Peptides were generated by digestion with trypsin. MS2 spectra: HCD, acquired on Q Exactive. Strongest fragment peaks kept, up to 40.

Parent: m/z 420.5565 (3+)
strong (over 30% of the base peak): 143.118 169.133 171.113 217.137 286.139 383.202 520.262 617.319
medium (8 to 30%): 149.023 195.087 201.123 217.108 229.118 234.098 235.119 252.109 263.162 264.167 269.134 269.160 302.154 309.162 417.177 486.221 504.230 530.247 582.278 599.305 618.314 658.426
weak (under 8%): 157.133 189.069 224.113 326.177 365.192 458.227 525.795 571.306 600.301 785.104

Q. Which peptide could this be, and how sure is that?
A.
1) LMGLDLPHGGHL	0.99

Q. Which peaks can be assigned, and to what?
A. 217.14 a2 | 252.11 HGG internal | 269.16 y2 | 286.14 GLD internal | 302.15 b3 | 309.16 y6 2+ | 326.18 y3 | 365.19 y4-H2O | 383.20 y4 | 417.18 MGLD internal | 486.22 PHGGH internal | 520.26 y5 | 617.32 y6

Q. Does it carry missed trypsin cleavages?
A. Zero missed sites.

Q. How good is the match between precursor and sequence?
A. Expected m/z 420.5570; deviation -1.2 ppm.